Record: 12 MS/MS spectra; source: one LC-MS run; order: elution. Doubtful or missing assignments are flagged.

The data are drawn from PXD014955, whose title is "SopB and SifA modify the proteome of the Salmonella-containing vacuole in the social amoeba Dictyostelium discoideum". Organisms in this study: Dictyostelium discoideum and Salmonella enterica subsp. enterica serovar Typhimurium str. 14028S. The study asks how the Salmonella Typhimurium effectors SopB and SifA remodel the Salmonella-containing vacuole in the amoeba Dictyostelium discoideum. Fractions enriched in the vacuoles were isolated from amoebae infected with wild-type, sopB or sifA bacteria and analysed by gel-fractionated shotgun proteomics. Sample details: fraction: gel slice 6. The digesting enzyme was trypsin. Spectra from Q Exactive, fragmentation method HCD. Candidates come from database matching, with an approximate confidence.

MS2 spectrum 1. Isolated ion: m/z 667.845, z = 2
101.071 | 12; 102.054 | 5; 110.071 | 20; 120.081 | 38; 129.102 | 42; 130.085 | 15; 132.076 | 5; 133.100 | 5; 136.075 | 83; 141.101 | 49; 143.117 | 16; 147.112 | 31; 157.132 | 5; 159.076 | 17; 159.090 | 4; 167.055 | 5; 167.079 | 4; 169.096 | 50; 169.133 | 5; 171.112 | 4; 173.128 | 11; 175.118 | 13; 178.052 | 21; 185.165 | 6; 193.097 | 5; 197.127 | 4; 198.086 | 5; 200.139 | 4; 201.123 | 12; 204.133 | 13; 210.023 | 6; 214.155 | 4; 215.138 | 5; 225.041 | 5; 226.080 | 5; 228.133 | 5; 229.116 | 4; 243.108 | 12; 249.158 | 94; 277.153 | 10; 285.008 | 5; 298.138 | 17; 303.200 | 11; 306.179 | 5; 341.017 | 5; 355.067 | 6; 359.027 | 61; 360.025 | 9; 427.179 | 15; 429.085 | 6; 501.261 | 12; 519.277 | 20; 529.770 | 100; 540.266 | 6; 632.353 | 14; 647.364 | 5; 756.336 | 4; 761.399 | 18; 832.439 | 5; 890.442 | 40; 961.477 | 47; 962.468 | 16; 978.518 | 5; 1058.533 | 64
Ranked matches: {"YIPAEELSE[+57.0215]VK": "55%", "another sequence or form": "45%"}
Peak labels:
ion	m/z
imm E	102.054
y1-H2O	129.102
y1-NH3	130.085
imm Y	136.075
internal PA-CO	141.101
y1	147.112
internal PA	169.096
internal LS-CO	173.128
internal LS	201.123
a2	249.158
b2	277.153
internal PAE	298.138
internal PAEE	427.179
y4-H2O	501.261
y4	519.277
y9++	529.770
internal PAEEL	540.266
y5	632.353
y6	761.399
y7	890.442
y8	961.477
y9	1058.533

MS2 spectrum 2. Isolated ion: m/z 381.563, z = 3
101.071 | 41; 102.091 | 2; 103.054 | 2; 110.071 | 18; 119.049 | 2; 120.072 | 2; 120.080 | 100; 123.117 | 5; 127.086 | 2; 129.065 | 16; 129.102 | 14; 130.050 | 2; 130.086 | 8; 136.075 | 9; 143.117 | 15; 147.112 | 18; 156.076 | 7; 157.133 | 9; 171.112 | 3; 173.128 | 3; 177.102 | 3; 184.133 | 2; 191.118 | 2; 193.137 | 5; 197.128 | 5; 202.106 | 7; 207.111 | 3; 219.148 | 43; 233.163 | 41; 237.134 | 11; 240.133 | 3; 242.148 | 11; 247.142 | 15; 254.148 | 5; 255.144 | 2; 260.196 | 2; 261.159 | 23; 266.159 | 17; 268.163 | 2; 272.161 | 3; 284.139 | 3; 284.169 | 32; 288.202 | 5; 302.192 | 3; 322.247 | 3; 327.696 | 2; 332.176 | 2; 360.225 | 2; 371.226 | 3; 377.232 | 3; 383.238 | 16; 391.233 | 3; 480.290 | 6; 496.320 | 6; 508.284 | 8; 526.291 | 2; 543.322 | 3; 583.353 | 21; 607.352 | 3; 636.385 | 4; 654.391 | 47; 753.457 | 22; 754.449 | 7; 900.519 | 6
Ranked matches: {"GALFVASIVHK as its M+1 isotope": "99%"}
Peak labels:
ion	m/z
a2	101.071
imm H	110.071
imm F	120.080
b2	129.065
y1-H2O	129.102
y1-NH3	130.086
internal VA-CO	143.117
y1	147.112
internal VA	171.112
internal FV-CO	219.148
internal LF-CO	233.163
internal VH	237.134
b3	242.148
internal FV	247.142
internal ASI-H2O	254.148
internal LF	261.159
y2-H2O	266.159
internal ASI	272.161
y2	284.169
y6++	327.696
internal LFV	360.225
internal VASI	371.226
y7++	377.232
y3	383.238
y4	496.320
y5	583.353
y6-H2O	636.385
y6	654.391
y7	753.457
y8	900.519

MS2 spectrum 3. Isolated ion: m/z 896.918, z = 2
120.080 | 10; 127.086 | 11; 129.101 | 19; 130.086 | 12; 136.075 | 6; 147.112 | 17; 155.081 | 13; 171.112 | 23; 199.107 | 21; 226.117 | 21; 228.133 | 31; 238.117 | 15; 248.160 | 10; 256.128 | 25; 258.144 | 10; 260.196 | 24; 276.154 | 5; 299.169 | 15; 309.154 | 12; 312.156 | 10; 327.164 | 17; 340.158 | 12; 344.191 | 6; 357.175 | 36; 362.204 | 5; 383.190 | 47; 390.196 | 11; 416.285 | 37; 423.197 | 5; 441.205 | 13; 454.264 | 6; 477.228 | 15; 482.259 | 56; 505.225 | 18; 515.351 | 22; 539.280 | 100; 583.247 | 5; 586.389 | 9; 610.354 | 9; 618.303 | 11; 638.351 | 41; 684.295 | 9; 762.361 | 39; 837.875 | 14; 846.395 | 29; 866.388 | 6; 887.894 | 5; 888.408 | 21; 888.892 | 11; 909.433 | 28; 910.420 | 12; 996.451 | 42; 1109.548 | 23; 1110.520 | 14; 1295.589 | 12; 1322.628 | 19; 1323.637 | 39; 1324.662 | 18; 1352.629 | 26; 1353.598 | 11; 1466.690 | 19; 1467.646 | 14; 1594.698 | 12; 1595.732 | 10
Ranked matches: {"TPGANGGELSFGSIDNT[+27.9949]K": "70%", "TPGANGGELSFGS[+27.9949]IDNTK": "15%", "another sequence or form": "15%"}
Peak labels (best match):
ion	m/z
imm F	120.080
internal PG-CO	127.086
y1-H2O	129.101
y1-NH3	130.086
y1	147.112
internal PG	155.081
a2	171.112
b2	199.107
internal PGA	226.117
a3	228.133
b3-H2O	238.117
b3	256.128
y2-H2O	258.144
y2	276.154
a4	299.169
b4-H2O	309.154
b4	327.164
internal PGAN	340.158
internal GGEL	357.175
y3	390.196
b5-H2O	423.197
b5	441.205
y4	505.225
y5	618.303
b8	684.295
y7	762.361
y17-NH3++	837.875
y17++	846.395
b10-H2O	866.388
parent-NH3++	888.408
y8	909.433
y9	996.451
y10	1109.548
y12	1295.589
y13	1352.629
y14	1466.690

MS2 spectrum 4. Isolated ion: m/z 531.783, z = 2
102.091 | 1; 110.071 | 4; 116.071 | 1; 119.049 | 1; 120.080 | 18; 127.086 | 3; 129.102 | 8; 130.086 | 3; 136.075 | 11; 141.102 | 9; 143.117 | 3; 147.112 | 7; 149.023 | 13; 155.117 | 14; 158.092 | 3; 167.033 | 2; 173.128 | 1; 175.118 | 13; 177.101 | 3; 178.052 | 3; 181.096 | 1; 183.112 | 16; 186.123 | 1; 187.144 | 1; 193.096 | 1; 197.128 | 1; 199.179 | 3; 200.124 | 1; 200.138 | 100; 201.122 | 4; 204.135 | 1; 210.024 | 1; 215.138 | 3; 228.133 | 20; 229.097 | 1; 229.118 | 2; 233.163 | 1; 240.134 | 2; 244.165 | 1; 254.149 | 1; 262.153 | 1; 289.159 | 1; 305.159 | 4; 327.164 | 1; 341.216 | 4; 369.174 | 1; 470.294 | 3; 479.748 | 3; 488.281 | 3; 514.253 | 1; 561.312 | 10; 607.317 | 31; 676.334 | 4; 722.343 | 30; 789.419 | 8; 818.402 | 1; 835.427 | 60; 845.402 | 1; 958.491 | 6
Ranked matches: {"NILDGT[+27.9949]VFR": "85%", "another sequence or form": "15%"}
Peak labels:
ion	m/z
imm F	120.080
y1-NH3	158.092
y1	175.118
a2	200.138
internal LD-CO	201.122
b2	228.133
internal LD	229.118
y2-NH3	305.159
b3	341.216
y5	607.317
y6	722.343
y7-NH3	818.402
y7	835.427

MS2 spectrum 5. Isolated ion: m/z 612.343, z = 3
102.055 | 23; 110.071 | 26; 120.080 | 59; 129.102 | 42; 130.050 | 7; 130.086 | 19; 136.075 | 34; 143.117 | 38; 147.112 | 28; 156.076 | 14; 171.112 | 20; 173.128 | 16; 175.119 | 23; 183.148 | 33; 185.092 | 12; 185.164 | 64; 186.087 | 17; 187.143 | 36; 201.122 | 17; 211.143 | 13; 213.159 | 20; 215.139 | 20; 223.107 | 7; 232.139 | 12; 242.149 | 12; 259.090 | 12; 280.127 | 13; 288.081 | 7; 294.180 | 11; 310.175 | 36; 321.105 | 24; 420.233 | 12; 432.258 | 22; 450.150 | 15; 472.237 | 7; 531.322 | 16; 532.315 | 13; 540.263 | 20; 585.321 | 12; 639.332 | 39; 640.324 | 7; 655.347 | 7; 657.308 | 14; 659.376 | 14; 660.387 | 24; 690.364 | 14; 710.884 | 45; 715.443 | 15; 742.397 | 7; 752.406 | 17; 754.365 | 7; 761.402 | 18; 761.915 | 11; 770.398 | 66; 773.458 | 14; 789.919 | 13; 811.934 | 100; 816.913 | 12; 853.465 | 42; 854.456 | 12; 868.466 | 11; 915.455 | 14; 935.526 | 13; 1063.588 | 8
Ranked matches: {"ANLKDDLPITIVTEYK as its M+2 isotope": "99%"}
Peak labels:
ion	m/z
imm E	102.055
y1-H2O	129.102
y1-NH3	130.086
imm Y	136.075
y1	147.112
b2	186.087
y2	310.175
internal LKDD	472.237
y9++	532.315
y4	540.263
y5	639.332
b6	657.308
y6	752.406
b7	770.398
y7	853.465
y9	1063.588

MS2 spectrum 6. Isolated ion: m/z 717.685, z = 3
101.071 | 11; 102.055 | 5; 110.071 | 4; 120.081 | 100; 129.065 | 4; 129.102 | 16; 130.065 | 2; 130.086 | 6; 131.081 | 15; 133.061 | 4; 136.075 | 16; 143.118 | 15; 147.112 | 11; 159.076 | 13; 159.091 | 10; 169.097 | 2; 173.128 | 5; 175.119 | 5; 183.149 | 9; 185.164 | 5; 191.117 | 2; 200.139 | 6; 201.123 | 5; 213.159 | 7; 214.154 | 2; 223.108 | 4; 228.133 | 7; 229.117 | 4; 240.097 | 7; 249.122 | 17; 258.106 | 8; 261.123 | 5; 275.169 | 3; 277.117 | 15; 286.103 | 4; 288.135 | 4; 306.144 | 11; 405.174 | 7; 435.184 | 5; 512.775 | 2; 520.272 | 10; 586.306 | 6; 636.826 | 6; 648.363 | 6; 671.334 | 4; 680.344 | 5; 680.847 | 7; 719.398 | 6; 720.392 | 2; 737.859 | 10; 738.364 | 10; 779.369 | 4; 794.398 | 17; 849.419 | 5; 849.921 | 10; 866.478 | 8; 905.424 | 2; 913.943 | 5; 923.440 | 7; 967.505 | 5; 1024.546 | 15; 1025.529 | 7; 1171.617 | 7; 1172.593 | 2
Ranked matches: {"SAFEQLDSTFGTFAKSSAQK as its M+1 isotope": "99%"}
Peak labels:
ion	m/z
imm Q	101.071
imm E	102.055
imm F	120.081
y1-H2O	129.102
y1-NH3	130.086
a2	131.081
y1	147.112
b2	159.076
internal AK	200.139
internal LD-CO	201.123
internal LD	229.117
internal EQ-H2O	240.097
internal TF	249.122
internal EQ	258.106
y2	275.169
internal FE	277.117
b3-H2O	288.135
b3	306.144
internal FEQ	405.174
b4	435.184
y10++	512.775
y5	520.272
y11++	586.306
y12++	636.826
y6	648.363
y13-H2O++	671.334
y13++	680.344
y13++ M+1	680.847
y7	719.398
y14++	737.859
y14++ M+1	738.364
y15++	794.398
y16-H2O++	849.419
y16-NH3++	849.921
y8	866.478
y17-H2O++	913.943
y9	967.505
y10	1024.546
y11	1171.617

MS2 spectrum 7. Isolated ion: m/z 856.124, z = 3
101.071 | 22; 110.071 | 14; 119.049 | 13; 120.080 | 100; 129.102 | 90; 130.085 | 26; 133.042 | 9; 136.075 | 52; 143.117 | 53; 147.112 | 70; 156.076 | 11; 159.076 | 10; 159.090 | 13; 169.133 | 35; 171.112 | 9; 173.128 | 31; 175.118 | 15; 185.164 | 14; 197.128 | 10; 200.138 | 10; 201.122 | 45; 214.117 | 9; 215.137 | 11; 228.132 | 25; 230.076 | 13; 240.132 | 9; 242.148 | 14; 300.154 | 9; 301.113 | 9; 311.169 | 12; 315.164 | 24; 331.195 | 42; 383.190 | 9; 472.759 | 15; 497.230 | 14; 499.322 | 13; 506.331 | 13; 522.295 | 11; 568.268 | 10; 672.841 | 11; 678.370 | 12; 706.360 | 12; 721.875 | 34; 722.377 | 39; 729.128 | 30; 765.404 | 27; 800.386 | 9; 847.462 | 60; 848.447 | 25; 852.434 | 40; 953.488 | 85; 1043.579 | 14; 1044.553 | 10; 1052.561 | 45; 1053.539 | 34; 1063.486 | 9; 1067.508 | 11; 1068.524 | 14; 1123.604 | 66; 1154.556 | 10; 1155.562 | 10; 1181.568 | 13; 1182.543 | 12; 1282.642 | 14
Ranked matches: {"KVGTISFNPVADNVAVTSSGDFLVK as its M+1 isotope": "98%"}
Peak labels:
ion	m/z
imm F	120.080
y1-H2O	129.102
y1-NH3	130.085
internal VA-CO	143.117
y1	147.112
internal GT	159.076
internal PV-CO	169.133
internal VA	171.112
internal IS-CO	173.128
internal PV	197.128
internal IS	201.122
internal NV	214.117
internal TI	215.137
internal DN	230.076
internal ADN	301.113
internal NPV	311.169
internal PVAD	383.190
b9++	472.759
internal PVADN	497.230
b5	499.322
y4	506.331
b10++	522.295
y6	678.370
b14++	721.875
b14++ M+1	722.377
y7	765.404
b8	847.462
b17-H2O++	848.447
y8	852.434
y9	953.488
b10	1043.579
y10	1052.561
y11	1123.604

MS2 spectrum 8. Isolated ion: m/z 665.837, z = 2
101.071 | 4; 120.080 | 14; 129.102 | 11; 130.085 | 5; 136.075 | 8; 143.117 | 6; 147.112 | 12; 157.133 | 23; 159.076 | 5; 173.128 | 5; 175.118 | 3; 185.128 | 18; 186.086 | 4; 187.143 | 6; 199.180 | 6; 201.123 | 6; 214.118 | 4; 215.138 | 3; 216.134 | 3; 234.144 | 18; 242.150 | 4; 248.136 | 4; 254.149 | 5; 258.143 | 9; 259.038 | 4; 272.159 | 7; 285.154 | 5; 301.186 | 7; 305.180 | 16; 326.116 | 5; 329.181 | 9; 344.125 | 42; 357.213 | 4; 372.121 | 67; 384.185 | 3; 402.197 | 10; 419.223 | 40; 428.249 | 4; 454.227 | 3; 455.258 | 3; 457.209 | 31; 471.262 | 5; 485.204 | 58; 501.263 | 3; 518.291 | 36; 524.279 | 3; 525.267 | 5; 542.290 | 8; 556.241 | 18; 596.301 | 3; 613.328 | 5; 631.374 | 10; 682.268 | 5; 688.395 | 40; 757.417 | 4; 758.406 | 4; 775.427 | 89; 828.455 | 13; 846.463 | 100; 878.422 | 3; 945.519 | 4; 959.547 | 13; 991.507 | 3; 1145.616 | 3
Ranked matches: {"C[+39.9949]DIIASGIVNASK": "75%", "another sequence or form": "25%"}
Peak labels:
ion	m/z
y1-H2O	129.102
y1-NH3	130.085
y1	147.112
internal IA-CO	157.133
internal AS	159.076
internal IA	185.128
internal NA	186.086
internal VN	214.118
y2-H2O	216.134
y2	234.144
internal IAS-H2O	254.149
internal SGI	258.143
b2	259.038
internal IAS	272.159
internal VNA	285.154
y3	305.180
internal IASG	329.181
a3	344.125
internal SGIV	357.213
b3	372.121
y4-NH3	402.197
y4	419.223
a4	457.209
b4	485.204
y5-NH3	501.263
y5	518.291
b5	556.241
y6	631.374
y7	688.395
y8-H2O	757.417
y8-NH3	758.406
y8	775.427
y9-H2O	828.455
y9	846.463
y10	959.547

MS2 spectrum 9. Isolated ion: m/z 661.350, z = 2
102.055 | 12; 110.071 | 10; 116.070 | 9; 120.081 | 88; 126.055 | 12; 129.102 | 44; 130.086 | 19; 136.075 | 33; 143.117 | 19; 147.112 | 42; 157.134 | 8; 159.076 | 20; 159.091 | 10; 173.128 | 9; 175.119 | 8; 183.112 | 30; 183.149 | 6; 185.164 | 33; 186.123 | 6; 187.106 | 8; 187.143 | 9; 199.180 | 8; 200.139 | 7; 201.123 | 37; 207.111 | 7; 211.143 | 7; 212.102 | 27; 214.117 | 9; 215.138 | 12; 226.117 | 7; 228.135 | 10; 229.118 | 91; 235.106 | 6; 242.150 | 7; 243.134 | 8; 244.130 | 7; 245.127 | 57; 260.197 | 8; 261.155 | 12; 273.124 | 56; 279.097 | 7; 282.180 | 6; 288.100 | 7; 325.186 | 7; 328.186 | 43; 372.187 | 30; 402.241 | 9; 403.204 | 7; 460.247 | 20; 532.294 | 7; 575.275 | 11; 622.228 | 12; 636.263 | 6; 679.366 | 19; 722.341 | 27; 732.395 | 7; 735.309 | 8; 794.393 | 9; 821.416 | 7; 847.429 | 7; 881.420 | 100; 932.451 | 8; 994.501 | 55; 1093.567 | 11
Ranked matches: {"LDVLSDFE[+14.0157]EIK": "45%", "LDVLSDFEE[+14.0157]IK": "45%"}
Peak labels (best match):
ion	m/z
imm E	102.055
imm F	120.081
y1-H2O	129.102
y1-NH3	130.086
y1	147.112
a2	201.123
internal EI-CO	215.138
b2	229.118
internal EI	243.134
y2	260.197
b3	328.186
y4	532.294
y5	679.366
y6	794.393
y7	881.420
y8	994.501
y9	1093.567

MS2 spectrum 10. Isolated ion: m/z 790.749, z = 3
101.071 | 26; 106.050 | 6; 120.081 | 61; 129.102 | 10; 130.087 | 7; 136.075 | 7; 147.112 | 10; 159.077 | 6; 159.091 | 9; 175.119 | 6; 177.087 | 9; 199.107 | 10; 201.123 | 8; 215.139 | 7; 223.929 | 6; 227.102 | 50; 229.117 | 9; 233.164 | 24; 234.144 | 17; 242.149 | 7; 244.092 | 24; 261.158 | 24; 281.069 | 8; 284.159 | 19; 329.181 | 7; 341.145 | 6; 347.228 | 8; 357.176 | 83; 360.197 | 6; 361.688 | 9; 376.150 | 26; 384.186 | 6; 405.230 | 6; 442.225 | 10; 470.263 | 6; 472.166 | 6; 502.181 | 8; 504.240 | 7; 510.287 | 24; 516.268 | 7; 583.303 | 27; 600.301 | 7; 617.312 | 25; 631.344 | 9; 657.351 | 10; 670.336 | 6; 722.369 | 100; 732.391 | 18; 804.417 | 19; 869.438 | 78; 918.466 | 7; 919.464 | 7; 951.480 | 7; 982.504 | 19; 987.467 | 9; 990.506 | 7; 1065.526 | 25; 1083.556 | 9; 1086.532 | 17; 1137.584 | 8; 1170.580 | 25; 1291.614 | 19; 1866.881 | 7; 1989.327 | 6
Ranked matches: {"IDQIFPESGVLSTLFPDYLSK as its M+1 isotope": "99%"}
Peak labels:
ion	m/z
imm Q	101.071
imm F	120.081
y1-H2O	129.102
y1-NH3	130.087
imm Y	136.075
y1	147.112
internal PE-CO	199.107
a2	201.123
internal TL	215.139
internal PE	227.102
b2	229.117
internal IF-CO	233.164
y2	234.144
internal QI	242.149
internal DQ	244.092
internal IF	261.158
a3	329.181
y3	347.228
b3	357.176
y6++	361.688
internal PDY	376.150
b4	470.263
internal DQIF	504.240
y4	510.287
internal PESGVL	583.303
b5-NH3	600.301
y6	722.369
y7	869.438
b9	987.467
b10	1086.532

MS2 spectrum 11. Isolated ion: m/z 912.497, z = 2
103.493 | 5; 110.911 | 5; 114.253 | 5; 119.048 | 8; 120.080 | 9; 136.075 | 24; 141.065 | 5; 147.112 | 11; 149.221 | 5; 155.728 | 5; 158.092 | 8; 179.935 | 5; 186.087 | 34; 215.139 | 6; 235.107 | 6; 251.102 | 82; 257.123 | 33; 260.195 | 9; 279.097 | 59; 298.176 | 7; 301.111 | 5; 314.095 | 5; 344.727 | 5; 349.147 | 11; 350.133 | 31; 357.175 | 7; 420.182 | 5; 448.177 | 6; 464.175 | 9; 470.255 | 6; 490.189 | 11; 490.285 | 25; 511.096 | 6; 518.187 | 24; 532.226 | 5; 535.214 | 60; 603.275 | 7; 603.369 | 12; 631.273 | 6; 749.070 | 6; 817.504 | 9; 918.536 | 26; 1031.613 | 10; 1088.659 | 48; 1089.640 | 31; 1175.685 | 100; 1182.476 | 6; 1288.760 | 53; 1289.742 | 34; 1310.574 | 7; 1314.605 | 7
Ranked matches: {"DYANALSGLTTLLTEIK as its M+1 isotope": "99%"}
Peak labels:
ion	m/z
imm Y	136.075
y1	147.112
internal AN-CO	158.092
internal AN	186.087
internal LT	215.139
internal YA	235.107
a2	251.102
internal ANA	257.123
y2	260.195
b2	279.097
internal YAN	349.147
b3	350.133
b4	464.175
y4	490.285
b5-NH3	518.187
b5	535.214
y5	603.369
b6-NH3	631.273
y7	817.504
y8	918.536
y10	1088.659
y11	1175.685
y12	1288.760

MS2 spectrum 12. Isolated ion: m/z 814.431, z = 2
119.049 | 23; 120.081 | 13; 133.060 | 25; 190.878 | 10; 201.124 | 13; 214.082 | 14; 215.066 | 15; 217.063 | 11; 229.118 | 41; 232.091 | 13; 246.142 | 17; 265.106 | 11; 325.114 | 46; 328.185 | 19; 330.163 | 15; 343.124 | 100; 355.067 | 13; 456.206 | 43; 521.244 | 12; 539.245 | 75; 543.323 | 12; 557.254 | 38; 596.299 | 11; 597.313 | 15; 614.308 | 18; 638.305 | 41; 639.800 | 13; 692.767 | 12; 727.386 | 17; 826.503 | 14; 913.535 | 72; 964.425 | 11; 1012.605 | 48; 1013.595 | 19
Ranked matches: {"[+27.9949]-EGQLTVGAGVISEILN": "40%", "another sequence or form": "60%"}
Peak labels:
ion	m/z
y1	133.060
internal TV	201.124
b2	215.066
y2-NH3	229.118
y2	246.142
b3-H2O	325.114
internal ISE	330.163
b3	343.124
b4	456.206
b5-H2O	539.245
b5	557.254
b6-H2O	638.305